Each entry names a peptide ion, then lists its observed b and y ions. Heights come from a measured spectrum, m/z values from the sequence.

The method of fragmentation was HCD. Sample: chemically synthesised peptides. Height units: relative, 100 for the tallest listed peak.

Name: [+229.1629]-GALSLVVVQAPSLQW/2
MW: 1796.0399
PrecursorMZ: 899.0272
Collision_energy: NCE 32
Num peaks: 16
205.0972 5 y1
333.1557 23 y2
358.2288 3 b2
446.2398 4 y3
471.3128 10 b3
558.3448 13 b4
630.3246 57 y5
671.4290 39 b5
701.3617 18 y6
770.4974 97 b6
829.4203 2 y7
869.5658 100 b7
928.4887 2 y8
968.6342 56 b8
1096.6927 50 b9
1167.7299 52 b10

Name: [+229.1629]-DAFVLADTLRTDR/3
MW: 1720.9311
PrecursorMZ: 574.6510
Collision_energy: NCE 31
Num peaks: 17
175.1190 51 y1
330.6930 2 y5++
345.1971 7 b1
381.2169 100 y6++
391.1936 5 y3
416.2343 5 b2
438.7303 5 y7++
530.7909 4 y9++
563.3027 22 b3
580.3251 2 y10++
653.8593 4 y11++
662.3711 33 b4
666.3797 5 b10++
689.3779 11 y12++
774.4170 58 b12++
846.4922 2 b6
961.5192 24 b7

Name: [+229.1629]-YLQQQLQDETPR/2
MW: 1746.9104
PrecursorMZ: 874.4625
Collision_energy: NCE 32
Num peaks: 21
175.1190 15 y1
272.1717 34 y2
373.2194 38 y3
393.2336 75 b1
502.2620 100 y4
506.3176 49 b2
617.2889 15 y5
634.3762 46 b3
745.3475 12 y6
762.4348 32 b4
858.4316 17 y7
890.4933 44 b5
986.4902 19 y8
1003.5774 31 b6
1114.5487 30 y9
1131.6360 18 b7
1242.6073 39 y10
1246.6630 65 b8
1355.6914 53 y11
1375.7056 30 b9
1476.7532 18 b10

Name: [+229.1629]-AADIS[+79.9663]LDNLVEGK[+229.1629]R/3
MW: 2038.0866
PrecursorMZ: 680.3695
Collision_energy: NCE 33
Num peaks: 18
175.1190 12 y1
295.2028 32 y3++
301.2073 9 b1
359.7241 4 y4++
372.2444 6 b2
409.2583 5 y5++
465.8003 8 y6++
487.2714 39 b3
522.8218 100 y7++
580.3353 7 y8++
589.3983 2 y3
600.3555 5 b4
636.8773 34 y9++
718.4409 4 y4
720.3765 2 y10++
776.9185 4 y11++
817.5093 4 y5
995.4648 3 b7

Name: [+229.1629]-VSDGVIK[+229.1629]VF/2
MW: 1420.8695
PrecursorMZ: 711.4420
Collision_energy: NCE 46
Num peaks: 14
166.0863 2 y1
329.2386 40 b1
416.2707 17 b2
531.2976 100 b3
579.3683 8 b7++
588.3190 94 b4
622.4125 28 y3
687.3875 84 b5
735.4966 15 y4
800.4716 30 b6
834.5651 2 y5
891.5865 11 y6
1006.6135 2 y7
1093.6455 5 y8